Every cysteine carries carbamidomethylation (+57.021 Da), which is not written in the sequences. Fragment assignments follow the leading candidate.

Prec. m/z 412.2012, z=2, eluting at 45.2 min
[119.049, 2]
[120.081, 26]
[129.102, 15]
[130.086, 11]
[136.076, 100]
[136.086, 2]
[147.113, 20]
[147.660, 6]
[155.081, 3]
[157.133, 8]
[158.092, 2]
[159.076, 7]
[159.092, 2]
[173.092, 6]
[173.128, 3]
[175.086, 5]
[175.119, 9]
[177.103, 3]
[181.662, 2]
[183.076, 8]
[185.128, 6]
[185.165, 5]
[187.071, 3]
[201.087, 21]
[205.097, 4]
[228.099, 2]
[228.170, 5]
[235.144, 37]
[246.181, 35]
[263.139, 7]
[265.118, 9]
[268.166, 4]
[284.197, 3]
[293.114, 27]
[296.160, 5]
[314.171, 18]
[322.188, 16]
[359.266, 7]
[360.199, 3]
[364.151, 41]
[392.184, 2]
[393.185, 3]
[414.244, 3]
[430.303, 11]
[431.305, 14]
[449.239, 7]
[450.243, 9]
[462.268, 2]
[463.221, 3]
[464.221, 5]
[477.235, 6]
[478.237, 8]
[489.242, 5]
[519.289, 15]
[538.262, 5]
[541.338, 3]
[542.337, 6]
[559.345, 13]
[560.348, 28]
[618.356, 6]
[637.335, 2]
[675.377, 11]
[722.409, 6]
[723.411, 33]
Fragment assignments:
- 120.081: F immonium
- 158.092: y1-NH3
- 159.076: a2
- 175.119: y1
- 187.071: b2
- 322.188: y2
- 538.262: y4
- 637.335: y5
Sequence: DAVTDFR
Confidence: 0.90
Modified residues: none
Chemical formula: C35H54N10O13
Theoretical neutral mass: 822.3872 Da
Precursor error: +0.8 ppm
Share of listed intensity explained: 10%
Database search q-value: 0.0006
Source protein: Copper-exporting P-type ATPase (ctpA, P9WPU1)
Position in protein: 496-502
Neutral mass: 822.388 Da
Apparently also in the isolation window: VYEAIVK (2+), giving y1 147.113, y2 246.181, b2 263.139, y3 359.266, b3 392.184, y4 430.303, b4 463.221, y5 559.345, y6 722.409

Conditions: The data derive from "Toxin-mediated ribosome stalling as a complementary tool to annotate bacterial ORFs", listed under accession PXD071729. Species sampled: Mycobacterium tuberculosis H37Rv. Digestion of the proteins employed trypsin. Which instrument? Orbitrap Eclipse.